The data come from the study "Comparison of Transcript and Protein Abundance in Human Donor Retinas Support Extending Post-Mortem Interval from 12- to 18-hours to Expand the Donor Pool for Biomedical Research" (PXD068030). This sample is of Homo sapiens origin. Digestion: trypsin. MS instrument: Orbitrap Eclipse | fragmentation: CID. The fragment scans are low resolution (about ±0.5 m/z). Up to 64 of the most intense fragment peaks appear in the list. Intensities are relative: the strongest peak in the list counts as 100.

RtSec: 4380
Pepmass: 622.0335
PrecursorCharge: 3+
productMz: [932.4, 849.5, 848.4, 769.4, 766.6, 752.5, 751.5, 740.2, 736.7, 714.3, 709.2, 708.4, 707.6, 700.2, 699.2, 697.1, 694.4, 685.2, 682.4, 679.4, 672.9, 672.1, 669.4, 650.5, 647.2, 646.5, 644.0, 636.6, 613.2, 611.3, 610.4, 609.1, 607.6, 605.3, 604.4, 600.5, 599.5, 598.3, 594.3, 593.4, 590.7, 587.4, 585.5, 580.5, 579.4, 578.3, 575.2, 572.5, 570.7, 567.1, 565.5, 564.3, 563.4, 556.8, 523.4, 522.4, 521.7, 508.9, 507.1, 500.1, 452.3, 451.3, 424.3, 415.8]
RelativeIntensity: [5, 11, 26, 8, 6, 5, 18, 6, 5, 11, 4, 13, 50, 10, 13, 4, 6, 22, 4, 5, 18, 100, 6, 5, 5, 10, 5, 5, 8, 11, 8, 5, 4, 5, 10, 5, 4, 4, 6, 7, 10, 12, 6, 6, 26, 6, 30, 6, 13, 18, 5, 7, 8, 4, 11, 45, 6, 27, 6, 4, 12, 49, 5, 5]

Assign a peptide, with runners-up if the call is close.
[TMTpro]-DMPSIPVLNAAK[TMTpro]
Certainty: 99%

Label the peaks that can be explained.
  451.3 y1
  522.4 y2
  593.4 y3
  508.9 y7++
  848.4 b5
  579.4 b8++
  672.1 b10++
  707.6 y4 or b11++
  452.3 y1 13C
  523.4 y2 13C
  849.5 b5 13C